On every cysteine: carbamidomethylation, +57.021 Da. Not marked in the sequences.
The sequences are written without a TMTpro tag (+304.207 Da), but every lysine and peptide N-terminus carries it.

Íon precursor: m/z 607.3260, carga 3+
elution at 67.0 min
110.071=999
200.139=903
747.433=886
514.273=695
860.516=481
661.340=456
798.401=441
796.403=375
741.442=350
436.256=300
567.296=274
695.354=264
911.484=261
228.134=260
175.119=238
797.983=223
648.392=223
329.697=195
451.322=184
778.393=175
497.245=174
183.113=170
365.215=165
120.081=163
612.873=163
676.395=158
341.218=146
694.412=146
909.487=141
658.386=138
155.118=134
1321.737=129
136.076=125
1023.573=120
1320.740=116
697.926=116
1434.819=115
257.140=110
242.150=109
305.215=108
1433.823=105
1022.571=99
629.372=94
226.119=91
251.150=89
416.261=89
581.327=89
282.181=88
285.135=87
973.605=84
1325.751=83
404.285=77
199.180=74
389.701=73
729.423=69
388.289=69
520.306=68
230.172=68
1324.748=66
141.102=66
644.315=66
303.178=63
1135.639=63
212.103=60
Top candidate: MMQTILHFPQNR (99%)
Elemental formula: C74[13C]7H131N21[15N]2O20S2
Calculated mass: 1818.9558 Da
Precursor error: +0.2 ppm
Explained intensity: 42%
Taxon: Homo sapiens
Measured neutral mass: 1818.956 Da
Residues whose order the peaks leave open: P9-N11
Fragment annotation:
110.071: immonium H
120.081: immonium F
175.119: y1
305.215: intact tag
436.256: b1
497.245: y4-NH3
514.273: y4
567.296: b2
644.315: y5-NH3
661.340: y5
695.354: b3
778.393: b4-H2O
796.403: b4
798.401: y6
909.487: b5
911.484: y7
1022.571: b6
1023.573: b6 M+1

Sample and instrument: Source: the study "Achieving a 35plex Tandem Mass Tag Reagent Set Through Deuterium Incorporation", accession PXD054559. The sample analysed here came from Homo sapiens. enzyme=trypsin. For these spectra the fragmentation method was HCD.